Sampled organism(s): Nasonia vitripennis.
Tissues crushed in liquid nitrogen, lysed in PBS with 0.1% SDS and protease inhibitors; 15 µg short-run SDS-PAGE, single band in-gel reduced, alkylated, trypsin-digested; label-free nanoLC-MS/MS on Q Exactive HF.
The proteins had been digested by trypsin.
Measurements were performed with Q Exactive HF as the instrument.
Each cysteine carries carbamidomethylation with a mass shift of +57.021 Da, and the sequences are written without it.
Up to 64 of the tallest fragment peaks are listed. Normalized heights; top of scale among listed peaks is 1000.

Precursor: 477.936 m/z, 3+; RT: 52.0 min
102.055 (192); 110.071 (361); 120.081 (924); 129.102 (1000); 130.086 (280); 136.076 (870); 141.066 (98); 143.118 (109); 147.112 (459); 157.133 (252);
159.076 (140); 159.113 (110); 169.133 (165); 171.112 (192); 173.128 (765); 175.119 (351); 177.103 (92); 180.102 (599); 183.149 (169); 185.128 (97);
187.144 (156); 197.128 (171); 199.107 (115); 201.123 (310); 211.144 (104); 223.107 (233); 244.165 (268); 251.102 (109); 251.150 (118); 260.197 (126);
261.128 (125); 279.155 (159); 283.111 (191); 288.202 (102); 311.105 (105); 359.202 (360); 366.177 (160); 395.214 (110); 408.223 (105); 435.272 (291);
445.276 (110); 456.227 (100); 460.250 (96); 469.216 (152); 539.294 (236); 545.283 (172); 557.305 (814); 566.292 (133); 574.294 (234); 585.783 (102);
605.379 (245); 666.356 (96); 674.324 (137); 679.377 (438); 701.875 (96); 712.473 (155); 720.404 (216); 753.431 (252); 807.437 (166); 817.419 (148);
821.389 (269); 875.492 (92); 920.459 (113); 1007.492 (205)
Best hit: SLVEHLPVPTPSR
Probability correct: 99%
Modified residues: none; Monoisotopic mass: 1430.7882 Da; Matched intensity: 31%; Bond coverage: 7 of 12; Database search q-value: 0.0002; Residues the ladder does not order: S1-L2, V3-H5, P7-V8, P11-S12
Fragment ions:
102.055 (192) [imm. E]; 110.071 (361) [imm. H]; 120.081 (924) [?]; 129.102 (1000) [?]; 130.086 (280) [?]; 136.076 (870) [?]; 141.066 (98) [?]; 143.118 (109) [?]; 147.112 (459) [?]; 157.133 (252) [?];
159.076 (140) [?]; 159.113 (110) [?]; 169.133 (165) [?]; 171.112 (192) [?]; 173.128 (765) [a2]; 175.119 (351) [y1]; 177.103 (92) [?]; 180.102 (599) [?]; 183.149 (169) [?]; 185.128 (97) [?];
187.144 (156) [?]; 197.128 (171) [?]; 199.107 (115) [?]; 201.123 (310) [b2]; 211.144 (104) [?]; 223.107 (233) [?]; 244.165 (268) [?]; 251.102 (109) [?]; 251.150 (118) [?]; 260.197 (126) [?];
261.128 (125) [?]; 279.155 (159) [y5++]; 283.111 (191) [?]; 288.202 (102) [?]; 311.105 (105) [?]; 359.202 (360) [y3]; 366.177 (160) [internal VEH]; 395.214 (110) [?]; 408.223 (105) [?]; 435.272 (291) [?];
445.276 (110) [?]; 456.227 (100) [?]; 460.250 (96) [y4]; 469.216 (152) [?]; 539.294 (236) [y5-H2O]; 545.283 (172) [?]; 557.305 (814) [y5]; 566.292 (133) [b5]; 574.294 (234) [?]; 585.783 (102) [?];
605.379 (245) [?]; 666.356 (96) [?]; 674.324 (137) [?]; 679.377 (438) [b6]; 701.875 (96) [?]; 712.473 (155) [?]; 720.404 (216) [?]; 753.431 (252) [y7]; 807.437 (166) [?]; 817.419 (148) [?];
821.389 (269) [?]; 875.492 (92) [b8]; 920.459 (113) [?]; 1007.492 (205) [?]
Another precursor seems to contribute: IM[Oxidation]YSVFEHNFK [z=3] - 147.112 -> y1, 261.128 -> b2, 408.223 -> y3, 545.283 -> y4, 674.324 -> y5, 821.389 -> y6, 920.459 -> y7, 1007.492 -> y8